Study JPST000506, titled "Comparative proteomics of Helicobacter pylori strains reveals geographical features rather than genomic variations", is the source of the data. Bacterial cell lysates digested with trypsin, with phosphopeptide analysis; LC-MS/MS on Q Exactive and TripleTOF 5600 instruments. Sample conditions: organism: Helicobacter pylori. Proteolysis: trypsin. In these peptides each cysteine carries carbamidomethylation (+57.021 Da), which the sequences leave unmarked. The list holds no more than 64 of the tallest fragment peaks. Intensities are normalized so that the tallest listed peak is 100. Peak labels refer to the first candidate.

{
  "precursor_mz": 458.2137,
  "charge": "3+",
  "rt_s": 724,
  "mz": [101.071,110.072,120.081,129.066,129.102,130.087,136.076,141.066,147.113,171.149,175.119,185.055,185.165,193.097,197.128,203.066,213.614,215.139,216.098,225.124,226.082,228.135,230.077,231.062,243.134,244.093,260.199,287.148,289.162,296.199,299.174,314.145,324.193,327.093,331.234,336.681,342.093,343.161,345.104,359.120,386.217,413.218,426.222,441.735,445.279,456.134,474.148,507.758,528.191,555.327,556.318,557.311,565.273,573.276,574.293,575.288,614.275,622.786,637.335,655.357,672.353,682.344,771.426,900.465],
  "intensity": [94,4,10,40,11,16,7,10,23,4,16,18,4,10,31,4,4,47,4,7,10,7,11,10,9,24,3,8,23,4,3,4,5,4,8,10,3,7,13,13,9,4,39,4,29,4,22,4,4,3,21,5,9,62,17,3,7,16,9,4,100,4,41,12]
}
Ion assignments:
| m/z | ion |
|---|---|
| 175.119 | y1+ |
| 289.162 | y2+ |
| 426.222 | y3+ |
| 213.614 | y3++ |
| 287.148 | y4++ |
| 672.353 | y5+ |
| 336.681 | y5++ |
| 771.426 | y6+ |
| 386.217 | y6++ |
| 900.465 | y7+ |
| 507.758 | y8++ |
| 565.273 | y9++ |
| 622.786 | y10++ |
| 129.066 | b2+ |
| 244.093 | b3+ |
| 359.120 | b4+ |
| 441.735 | y7-H2O++ |
| 614.275 | y10-NH3++ |
| 226.082 | b3-H2O+ |
| 456.134 | b5-NH3+ |
| 101.071 | a2+ |
| 216.098 | a3+ |
| 203.066 | int. DD-CO |
| 230.077 | int. DN |
| 231.062 | int. DD |
| 343.161 | int. NEV |
| 345.104 | int. DDN |
| 474.148 | int. DDNE |
| 110.072 | imm. H |
| 120.081 | imm. F |
Match: GADDNEVVFHNR
Estimated confidence: near certain, 99%
PTMs: none; Elemental formula: C57H85N19O21; Calculated mass: 1371.6167 Da; Precursor error: +1.8 ppm; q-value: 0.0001; Protein: Adenylate kinase (adk, A0A439BQM5); Position in protein: 134-145; Organism: Helicobacter pylori; Neutral mass: 1371.619 Da